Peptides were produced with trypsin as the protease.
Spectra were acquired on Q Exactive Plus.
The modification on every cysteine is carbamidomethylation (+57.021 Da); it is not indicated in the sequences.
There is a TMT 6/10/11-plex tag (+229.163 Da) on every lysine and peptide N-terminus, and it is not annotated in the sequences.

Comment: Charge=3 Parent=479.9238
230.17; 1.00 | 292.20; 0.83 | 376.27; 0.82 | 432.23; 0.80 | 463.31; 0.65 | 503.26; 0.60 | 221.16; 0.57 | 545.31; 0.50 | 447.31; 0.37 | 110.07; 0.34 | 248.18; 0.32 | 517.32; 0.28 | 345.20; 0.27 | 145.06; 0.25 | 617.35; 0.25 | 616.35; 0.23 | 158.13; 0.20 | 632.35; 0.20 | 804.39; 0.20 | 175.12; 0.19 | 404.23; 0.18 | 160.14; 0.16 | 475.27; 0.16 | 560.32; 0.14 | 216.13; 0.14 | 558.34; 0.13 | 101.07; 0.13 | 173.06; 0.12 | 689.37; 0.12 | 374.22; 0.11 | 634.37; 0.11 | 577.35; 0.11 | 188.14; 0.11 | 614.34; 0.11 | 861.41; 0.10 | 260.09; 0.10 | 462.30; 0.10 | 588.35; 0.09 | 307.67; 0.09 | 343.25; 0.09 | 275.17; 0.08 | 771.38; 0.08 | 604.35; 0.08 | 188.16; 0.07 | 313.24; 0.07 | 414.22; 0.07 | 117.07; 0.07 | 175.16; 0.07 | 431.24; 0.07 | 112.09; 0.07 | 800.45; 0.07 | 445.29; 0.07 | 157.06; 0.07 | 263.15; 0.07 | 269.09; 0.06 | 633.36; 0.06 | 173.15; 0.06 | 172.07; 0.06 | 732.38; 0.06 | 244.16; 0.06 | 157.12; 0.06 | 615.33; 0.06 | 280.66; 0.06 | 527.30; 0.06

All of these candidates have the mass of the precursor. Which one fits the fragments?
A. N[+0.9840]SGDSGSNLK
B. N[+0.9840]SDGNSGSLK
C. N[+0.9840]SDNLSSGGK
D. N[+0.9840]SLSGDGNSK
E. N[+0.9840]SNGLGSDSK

D, sequence N[+0.9840]SLSGDGNSK. Matched b and y ion counts: 4 for A, 3 for B, 5 for C, 11 for D and 4 for E.

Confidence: 99%
Ions assigned:
- SG-CO internal, 117.07
- SG internal, 145.06
- GN internal, 172.07
- GD internal, 173.06
- whole tag, 230.17
- SGD internal, 260.09
- y3-NH3++, 280.66
- b1, 345.20
- y1, 376.27
- a2, 404.23
- b2-H2O, 414.22
- b2, 432.23
- y2-H2O, 445.29
- y2, 463.31
- a3, 517.32
- b3-H2O, 527.30
- b3, 545.31
- y3-NH3, 560.32
- y3, 577.35
- a4, 604.35
- b4-H2O, 614.34
- y4-NH3, 617.35
- b4, 632.35
- y4, 634.37
- b5, 689.37
- b6, 804.39
- b7, 861.41